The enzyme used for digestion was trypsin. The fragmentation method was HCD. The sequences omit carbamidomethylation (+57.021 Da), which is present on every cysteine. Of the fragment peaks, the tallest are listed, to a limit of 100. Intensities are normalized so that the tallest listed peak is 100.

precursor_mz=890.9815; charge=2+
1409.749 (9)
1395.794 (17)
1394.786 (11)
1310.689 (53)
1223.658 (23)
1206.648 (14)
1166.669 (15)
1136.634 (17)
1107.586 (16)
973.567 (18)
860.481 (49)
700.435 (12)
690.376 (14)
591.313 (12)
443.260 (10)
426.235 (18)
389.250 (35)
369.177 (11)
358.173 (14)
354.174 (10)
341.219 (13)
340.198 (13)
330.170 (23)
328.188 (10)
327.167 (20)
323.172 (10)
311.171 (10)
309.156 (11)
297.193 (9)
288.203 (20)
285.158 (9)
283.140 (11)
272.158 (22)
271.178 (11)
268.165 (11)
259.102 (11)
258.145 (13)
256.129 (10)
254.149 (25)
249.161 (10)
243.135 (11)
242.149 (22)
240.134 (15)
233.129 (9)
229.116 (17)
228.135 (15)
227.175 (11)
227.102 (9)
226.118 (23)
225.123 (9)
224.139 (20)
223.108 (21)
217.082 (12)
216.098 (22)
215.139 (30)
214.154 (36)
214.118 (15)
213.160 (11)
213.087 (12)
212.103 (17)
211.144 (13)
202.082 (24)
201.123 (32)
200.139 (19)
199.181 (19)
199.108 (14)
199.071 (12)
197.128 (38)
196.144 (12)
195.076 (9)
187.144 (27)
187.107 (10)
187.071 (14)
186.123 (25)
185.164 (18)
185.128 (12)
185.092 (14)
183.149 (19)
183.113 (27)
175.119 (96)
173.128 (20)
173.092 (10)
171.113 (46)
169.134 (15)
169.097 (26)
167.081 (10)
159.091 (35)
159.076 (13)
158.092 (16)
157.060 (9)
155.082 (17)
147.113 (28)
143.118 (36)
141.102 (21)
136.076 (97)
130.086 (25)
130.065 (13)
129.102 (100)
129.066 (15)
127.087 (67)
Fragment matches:
  175.12 y1 +R
  288.20 y2 +L
  389.25 y3 +T
  591.31 y5 +SD
  690.38 y6 +V
  860.48 y8 +GL
  973.57 y9 +I
  1136.63 y10 +Y
  1223.66 y11 +S
  1310.69 y12 +S
  1409.75 y13 +V
  171.11 b2 +IG
  258.15 b3 +S
  158.09 y1-NH3
  271.18 y2-NH3
  1206.65 y11-NH3
  240.13 b3-H2O
  354.17 b4-H2O
  143.12 a2
  259.10 int(GSN)
  358.17 int(GSNV)
  136.08 Y immonium
Candidates:
  IGSNVSSYIGLVSDTLR 90%
Modified residues: none | Chemical formula: C77H129N21O27 | Intensity explained: 31% | Cleavages seen: 13 of 16 | Measured neutral mass: 1779.948 Da | Order not fixed by the main ion series: I1-G2, G10-L11, S13-D14